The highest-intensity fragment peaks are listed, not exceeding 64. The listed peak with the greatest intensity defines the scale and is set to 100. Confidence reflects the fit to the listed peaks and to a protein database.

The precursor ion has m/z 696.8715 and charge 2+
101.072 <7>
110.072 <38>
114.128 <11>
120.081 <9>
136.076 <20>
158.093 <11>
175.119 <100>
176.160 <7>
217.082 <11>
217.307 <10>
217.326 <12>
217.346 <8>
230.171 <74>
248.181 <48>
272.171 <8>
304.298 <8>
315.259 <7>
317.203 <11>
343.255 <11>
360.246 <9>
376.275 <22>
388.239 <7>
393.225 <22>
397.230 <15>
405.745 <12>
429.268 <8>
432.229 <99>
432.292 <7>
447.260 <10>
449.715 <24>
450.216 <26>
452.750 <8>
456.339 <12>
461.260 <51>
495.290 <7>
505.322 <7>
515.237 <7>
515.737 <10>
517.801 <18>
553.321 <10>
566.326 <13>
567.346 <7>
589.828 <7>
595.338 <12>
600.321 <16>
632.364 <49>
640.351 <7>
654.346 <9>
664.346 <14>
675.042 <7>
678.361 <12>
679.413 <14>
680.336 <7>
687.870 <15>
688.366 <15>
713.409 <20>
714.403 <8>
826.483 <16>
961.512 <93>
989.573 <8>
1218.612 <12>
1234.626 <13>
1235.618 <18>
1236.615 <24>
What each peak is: imm Y = 136.076, y1-NH3 = 158.093, y1 = 175.119, tag ion = 230.171, b1 = 317.203, b2 = 432.229, b4 = 600.321, y5 = 680.336, prec-H2O²⁺ = 687.870, prec-H2O²⁺ isotope = 688.366, b5 = 713.409, b6 = 826.483, y8 = 961.512, b9 = 1218.612
Leading candidate: [TMT6plex]-SDPAILYNDR
P(correct): 0.98
Other candidates: nothing close
Elemental formula: C58[13C]4H98N15[15N]O20
Calculated mass: 1391.7248 Da
Error: +2.6 ppm
Bonds covered: 6 of 9
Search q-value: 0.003
Protein match: Dual specificity calcium/calmodulin-dependent 3',5'-cyclic nucleotide phosphodiesterase 1C (Pde1c, Q63421)
Protein's organism: Rattus norvegicus
Observed mass: 1391.728 Da

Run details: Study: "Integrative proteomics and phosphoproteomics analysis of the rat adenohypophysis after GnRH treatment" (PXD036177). Origin (species): Rattus norvegicus. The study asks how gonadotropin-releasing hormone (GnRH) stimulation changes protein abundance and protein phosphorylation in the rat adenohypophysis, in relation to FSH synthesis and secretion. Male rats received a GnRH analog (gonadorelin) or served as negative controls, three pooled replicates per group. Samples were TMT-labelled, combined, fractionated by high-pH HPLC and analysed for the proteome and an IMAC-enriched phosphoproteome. Recorded for this sample: material: adenohypophysis; multiplexed conditions: negative control and GnRH (gonadorelin) treated. Digestion was done with trypsin. Spectra were acquired by HCD fragmentation; the instrument was Q Exactive HF.